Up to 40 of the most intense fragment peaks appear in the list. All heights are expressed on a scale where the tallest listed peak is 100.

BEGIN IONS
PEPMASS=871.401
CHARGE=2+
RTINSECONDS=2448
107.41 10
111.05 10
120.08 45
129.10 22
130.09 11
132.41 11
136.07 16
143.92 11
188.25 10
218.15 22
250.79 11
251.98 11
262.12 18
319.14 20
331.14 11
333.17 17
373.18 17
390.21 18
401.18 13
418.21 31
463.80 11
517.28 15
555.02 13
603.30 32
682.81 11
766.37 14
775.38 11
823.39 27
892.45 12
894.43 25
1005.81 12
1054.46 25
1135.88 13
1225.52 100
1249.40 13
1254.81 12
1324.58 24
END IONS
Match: VGFNVGNC[+57.0215]AGYGNVDAK - 99%
PTMs: carbamidomethylation on C8
Elemental formula: C74H112N22O25S
Calculated mass: 1740.7890 Da
Intensity explained: 70%
Bond coverage: 9 of 16
Fragment matches: 218.15 -> y(2) +AK | 333.17 -> y(3) +D | 603.30 -> y(6) +GNV | 766.37 -> y(7) +Y | 823.39 -> y(8) +G | 894.43 -> y(9) +A | 1054.46 -> y(10) +C[+57.0215] | 1225.52 -> y(12) +GN | 1324.58 -> y(13) +V | 418.21 -> b(4) | 517.28 -> b(5) +V | 130.09 -> y(1)-NH3 | 401.18 -> b(4)-NH3 | 129.10 -> a(2) | 390.21 -> a(4) | 262.12 -> int. FN | 319.14 -> int. GFN | 120.08 -> immonium F | 136.07 -> immonium Y

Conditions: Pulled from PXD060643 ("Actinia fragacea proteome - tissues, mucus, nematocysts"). organism=Actinia fragacea. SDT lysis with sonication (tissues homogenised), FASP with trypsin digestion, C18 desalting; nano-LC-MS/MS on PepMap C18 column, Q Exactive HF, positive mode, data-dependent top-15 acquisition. Proteolysis was carried out with trypsin. Run on Q Exactive HF.